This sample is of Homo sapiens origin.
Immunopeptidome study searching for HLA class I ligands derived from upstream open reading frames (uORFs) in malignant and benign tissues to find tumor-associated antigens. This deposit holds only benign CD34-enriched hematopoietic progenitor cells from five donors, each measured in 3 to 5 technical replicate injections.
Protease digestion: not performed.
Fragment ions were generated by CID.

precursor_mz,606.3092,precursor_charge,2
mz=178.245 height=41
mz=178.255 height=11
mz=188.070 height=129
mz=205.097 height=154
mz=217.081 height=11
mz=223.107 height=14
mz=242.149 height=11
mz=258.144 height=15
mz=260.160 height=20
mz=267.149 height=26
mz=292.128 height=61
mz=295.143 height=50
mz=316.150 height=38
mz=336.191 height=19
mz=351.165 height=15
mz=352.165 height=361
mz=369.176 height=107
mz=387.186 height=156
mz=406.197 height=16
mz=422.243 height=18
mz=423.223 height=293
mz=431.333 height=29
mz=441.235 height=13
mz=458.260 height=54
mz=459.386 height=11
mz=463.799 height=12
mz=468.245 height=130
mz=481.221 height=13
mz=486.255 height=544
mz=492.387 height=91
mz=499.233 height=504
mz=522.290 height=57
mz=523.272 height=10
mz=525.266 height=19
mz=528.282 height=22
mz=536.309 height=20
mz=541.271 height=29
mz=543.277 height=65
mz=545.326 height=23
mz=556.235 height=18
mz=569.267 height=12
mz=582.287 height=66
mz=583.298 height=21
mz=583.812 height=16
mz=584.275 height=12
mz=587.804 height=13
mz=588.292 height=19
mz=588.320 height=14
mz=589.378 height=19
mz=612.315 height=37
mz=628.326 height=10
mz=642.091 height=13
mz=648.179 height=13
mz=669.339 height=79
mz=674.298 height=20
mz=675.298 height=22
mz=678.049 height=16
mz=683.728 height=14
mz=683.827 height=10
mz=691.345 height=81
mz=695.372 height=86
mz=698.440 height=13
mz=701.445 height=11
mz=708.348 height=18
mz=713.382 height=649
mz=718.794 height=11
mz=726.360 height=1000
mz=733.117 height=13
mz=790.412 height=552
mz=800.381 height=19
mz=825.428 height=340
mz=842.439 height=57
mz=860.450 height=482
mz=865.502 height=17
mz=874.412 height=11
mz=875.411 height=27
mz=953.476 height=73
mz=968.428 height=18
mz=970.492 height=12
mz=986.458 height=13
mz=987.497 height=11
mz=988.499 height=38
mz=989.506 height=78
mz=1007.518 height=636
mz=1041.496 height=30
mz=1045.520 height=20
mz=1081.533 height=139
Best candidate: AVSEVGGLFFW [near certain, 99%]
Modified residues: none; Chemical formula: C60H82N12O15; Calculated mass: 1210.6023 Da; Source protein: Protein RCC2 (RCC2, Q9P258); Protein positions: 398-408; Protein's organism: Homo sapiens; Precursor neutral mass: 1210.604 Da
Labelled peaks: y6+ at 726.360, b8+ at 713.382, b10+ at 1007.518, b5+ at 486.255, y3+ at 499.233, b9+ at 860.450, y2+ at 352.165, y7+ at 825.428, b4+ at 387.186, y1+ at 205.097, b5-H2O+ at 468.245, b4-H2O+ at 369.176, b8-H2O+ at 695.372, y5+ at 669.339, b10-H2O+ at 989.506, b7-H2O+ at 582.287, b6+ at 543.277, b9-H2O+ at 842.439, a5+ at 458.260, int FF at 295.143, int VSE at 316.150, y4+ at 612.315, y9+ at 1041.496, int FF-CO at 267.149, b6-H2O+ at 525.266, b3+ at 258.144, y3-H2O+ at 481.221, int SE at 217.081